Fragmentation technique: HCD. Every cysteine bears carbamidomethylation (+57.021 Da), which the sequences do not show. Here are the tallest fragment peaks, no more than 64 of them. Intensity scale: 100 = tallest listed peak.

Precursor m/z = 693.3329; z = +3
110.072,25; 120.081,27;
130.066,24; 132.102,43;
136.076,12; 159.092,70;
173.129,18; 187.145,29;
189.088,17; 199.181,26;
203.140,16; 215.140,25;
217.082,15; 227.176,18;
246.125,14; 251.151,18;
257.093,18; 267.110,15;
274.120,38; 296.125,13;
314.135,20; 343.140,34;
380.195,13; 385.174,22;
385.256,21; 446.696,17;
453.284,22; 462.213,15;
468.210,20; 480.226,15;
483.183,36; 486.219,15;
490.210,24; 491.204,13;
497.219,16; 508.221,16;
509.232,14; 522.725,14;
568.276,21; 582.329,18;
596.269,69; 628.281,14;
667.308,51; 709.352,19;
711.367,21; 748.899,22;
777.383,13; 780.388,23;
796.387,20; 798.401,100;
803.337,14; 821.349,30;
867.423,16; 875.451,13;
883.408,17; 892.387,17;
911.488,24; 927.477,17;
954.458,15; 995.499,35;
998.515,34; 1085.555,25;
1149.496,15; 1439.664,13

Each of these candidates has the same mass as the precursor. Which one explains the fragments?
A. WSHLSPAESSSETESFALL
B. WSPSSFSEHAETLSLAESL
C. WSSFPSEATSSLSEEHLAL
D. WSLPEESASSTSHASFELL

The answer is C.

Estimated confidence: 0.99
Interpreted peaks:
mz,ion
132.102,y1
203.140,y2
453.284,y4
582.329,y5
711.367,y6
798.401,y7
911.488,y8
998.515,y9
1085.555,y10
274.120,b2
508.221,b4
821.349,b7
892.387,b8
780.388,y7-H2O
343.140,b3-H2O
490.210,b4-H2O
803.337,b7-H2O
1149.496,b11-H2O
246.125,a2
480.226,a4
189.088,int TS
217.082,int SE
251.151,int HL
267.110,int EH
296.125,int PSE-H2O
314.135,int PSE
380.195,int EHL
385.174,int PSEA
483.183,int SEEH
486.219,int PSEAT
110.072,imm H
120.081,imm F
159.092,imm W